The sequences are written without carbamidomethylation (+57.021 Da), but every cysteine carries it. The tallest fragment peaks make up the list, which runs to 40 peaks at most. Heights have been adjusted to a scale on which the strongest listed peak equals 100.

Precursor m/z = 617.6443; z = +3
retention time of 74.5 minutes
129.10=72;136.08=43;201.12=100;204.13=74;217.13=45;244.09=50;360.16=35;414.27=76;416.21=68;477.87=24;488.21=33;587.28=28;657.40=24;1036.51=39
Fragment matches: 204.13 is y2 +GK | 416.21 is y4 +PD | 657.40 is y6 +LK | 129.10 is y1-H2O | 201.12 is a2 | 244.09 is int(DQ) | 360.16 is int(PFD) | 488.21 is int(PFDQ) | 587.28 is int(PFDQV) | 136.08 is Imm-Y
Call: DLPFDQVYTDLKPDGK
Conf.: tentative
Other candidates: none
Precursor neutral mass: 1849.911 Da

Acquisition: Source organism: Streptococcus pneumoniae TIGR4. Recorded for this sample: strain: TIGR4; material: purified 70S ribosome; genotype: wild type; extract: in-gel trypsin digest, three gel slices. enzyme=trypsin. Data were collected on Q Exactive HF.